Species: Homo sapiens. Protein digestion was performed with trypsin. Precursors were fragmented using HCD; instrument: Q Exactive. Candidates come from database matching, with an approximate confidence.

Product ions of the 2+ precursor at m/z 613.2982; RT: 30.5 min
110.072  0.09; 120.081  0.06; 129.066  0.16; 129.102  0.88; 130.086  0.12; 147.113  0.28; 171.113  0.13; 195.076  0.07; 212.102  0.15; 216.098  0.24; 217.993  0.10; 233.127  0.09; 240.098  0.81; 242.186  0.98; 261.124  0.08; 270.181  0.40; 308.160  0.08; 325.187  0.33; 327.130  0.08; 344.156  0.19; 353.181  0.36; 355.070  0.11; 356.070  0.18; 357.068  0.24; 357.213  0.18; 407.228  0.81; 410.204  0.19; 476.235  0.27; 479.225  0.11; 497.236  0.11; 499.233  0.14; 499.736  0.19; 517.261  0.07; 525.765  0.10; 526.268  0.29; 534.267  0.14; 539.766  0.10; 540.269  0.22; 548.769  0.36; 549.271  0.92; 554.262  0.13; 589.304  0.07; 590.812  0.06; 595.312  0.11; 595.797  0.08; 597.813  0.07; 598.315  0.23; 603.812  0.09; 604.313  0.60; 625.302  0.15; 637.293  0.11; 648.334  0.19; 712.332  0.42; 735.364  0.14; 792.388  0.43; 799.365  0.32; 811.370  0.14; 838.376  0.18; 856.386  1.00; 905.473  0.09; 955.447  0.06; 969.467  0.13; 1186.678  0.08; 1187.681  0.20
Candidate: QQIGSSAM(+15.99)PYK 0.99
Molecular formula: C52H84N14O18S
Calculated mass: 1224.5809 Da
Precursor mass error: +0.8 ppm
Protein's organism: Homo sapiens
What each peak is:
856.39  y8
549.27  y10++
129.10  y1-H2O
407.23  y3
240.10  b2-NH3
792.39  y8-CH4SO
712.33  y6
353.18  b3-NH3
799.37  y7
147.11  y1
476.24  y9-H2O++
540.27  y10-H2O++
648.33  y6-CH4SO
410.20  b4-NH3
838.38  y8-H2O
625.30  y5
735.36  y7-CH4SO
554.26  y4
969.47  y9
171.11  internal-IG
130.09  y1-NH3
497.24  b5-NH3
233.13  internal-PY-CO
905.47  y9-CH4SO
261.12  internal-PY